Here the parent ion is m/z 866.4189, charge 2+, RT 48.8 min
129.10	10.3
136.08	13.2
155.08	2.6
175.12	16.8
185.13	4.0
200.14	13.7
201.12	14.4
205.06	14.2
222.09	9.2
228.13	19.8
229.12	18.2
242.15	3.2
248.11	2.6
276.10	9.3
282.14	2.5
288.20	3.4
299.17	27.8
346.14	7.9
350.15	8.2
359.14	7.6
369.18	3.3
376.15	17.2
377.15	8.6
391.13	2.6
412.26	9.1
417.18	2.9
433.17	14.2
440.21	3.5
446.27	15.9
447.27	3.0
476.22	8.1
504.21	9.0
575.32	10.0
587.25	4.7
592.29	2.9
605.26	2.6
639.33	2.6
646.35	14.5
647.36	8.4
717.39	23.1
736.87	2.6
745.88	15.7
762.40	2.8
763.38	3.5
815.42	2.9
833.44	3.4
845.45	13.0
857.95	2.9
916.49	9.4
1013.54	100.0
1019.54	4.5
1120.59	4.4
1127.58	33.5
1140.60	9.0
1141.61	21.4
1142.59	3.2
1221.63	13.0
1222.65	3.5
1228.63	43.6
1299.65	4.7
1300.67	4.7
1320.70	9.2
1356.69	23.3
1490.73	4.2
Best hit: DIM(+15.99)GATNPAQAAEGTIR - 0.99
Elemental formula: C70H118N22O27S; Theoretical neutral mass: 1730.8257 Da; Explained intensity: 61%; Source protein: Nucleoside diphosphate kinase (ndk, Q1D6I7); Location: 88-104; Taxon: Myxococcus xanthus; Order not fixed by the main ion series: D1-I2, G14-T15
Annotated peaks:
mz,ion
175.12,y1
201.12,a2
205.06,internal-M(+15.99)G
229.12,b2
276.10,internal-M(+15.99)GA
288.20,y2
369.18,b4-CH4SO
376.15,b3
377.15,internal-M(+15.99)GAT
433.17,b4
440.21,b5-CH4SO
446.27,y4
476.22,a5
504.21,b5
575.32,y5
587.25,b6-H2O
605.26,b6
646.35,y6
717.39,y7
845.45,y8
916.49,y9
1013.54,y10
1127.58,y11
1228.63,y12
1356.69,y14

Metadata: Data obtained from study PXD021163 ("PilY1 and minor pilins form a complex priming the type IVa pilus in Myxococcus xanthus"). The sample analysed here came from Myxococcus xanthus DK 1622. Sample details: strain: DK1622 derivative. The protein sample was treated with trypsin for digestion. Run on Q Exactive.